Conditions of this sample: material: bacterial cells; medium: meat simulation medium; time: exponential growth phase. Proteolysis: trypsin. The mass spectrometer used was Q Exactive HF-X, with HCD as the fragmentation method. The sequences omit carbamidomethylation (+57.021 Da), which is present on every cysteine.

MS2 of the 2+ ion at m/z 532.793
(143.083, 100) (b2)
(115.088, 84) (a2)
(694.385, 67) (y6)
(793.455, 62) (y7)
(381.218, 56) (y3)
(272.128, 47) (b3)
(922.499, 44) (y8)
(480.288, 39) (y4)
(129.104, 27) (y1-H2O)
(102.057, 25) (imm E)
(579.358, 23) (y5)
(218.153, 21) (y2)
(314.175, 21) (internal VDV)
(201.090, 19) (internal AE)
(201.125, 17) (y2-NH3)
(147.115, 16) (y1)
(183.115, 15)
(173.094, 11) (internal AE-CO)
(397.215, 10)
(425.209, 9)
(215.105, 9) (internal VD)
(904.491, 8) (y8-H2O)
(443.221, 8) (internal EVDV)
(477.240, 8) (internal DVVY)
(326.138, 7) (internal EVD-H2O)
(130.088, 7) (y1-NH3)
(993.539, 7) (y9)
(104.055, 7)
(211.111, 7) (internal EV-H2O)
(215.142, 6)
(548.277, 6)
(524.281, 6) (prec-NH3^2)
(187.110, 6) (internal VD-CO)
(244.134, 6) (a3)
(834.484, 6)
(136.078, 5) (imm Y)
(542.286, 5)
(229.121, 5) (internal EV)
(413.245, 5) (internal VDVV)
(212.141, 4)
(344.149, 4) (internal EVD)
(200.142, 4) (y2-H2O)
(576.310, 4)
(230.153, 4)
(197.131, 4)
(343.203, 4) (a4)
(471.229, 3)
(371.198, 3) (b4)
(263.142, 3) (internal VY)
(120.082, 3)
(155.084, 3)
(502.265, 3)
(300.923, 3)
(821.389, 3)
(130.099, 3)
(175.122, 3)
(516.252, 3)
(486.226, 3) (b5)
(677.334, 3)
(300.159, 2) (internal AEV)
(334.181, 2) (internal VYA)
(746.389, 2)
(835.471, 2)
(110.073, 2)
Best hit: AAEVDVVYAK
Assignment confidence: 99%
PTMs: none | Monoisotopic mass: 1063.5550 Da | Explained intensity: 87% | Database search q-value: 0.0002 | Protein: Ethanolamine utilization microcompartment protein EutL (eutL, A0AAW9JWE1) | Location: 57-66 | Organism: Carnobacterium maltaromaticum